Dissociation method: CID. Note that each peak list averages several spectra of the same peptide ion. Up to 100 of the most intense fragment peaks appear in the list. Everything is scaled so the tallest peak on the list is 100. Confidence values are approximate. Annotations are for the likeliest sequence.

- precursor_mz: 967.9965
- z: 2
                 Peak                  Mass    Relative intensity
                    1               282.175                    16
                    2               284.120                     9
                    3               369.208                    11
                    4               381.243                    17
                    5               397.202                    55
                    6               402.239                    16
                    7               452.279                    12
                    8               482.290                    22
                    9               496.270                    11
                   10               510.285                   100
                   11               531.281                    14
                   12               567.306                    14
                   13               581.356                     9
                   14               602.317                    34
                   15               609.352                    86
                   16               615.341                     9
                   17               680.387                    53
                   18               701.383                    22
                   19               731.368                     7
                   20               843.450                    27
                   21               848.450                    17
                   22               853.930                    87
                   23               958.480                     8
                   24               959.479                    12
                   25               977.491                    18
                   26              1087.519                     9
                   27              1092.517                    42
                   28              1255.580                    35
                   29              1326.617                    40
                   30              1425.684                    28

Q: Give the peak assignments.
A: b5 510.29, y16++ 853.93, b6 609.35, b4 397.20, b7 680.39, y10 1092.52, y12 1326.62, y11 1255.58, y6 602.32, y13 1425.68, b8 843.45, a5 482.29, y7 701.38, y9 977.49, y8 848.45, int PAIV 381.24, int PAI 282.18, y4 402.24, y5 531.28, int PAIVA 452.28, a4 369.21, a6 581.36, int DPA 284.12, b10 1087.52, int PAIVAY 615.34, b9 958.48

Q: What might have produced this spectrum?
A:
- LDPAIVAYDEFVAEAVGR	secure, 99%

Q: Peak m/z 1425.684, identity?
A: Assignment for m/z 1425.684: y13, i.e. the last 13 residues (VAYDEFVAEAVGR), charge 1+.

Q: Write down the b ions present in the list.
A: b4, b5, b6, b7, b8, b9 and b10.

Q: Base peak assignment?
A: m/z: 510.285 | Ion: b5 | Description: the first 5 residues (LDPAI), charge 1+

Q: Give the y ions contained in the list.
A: y4, y5, y6, y7, y8, y9, y10, y11, y12, y13 and y16.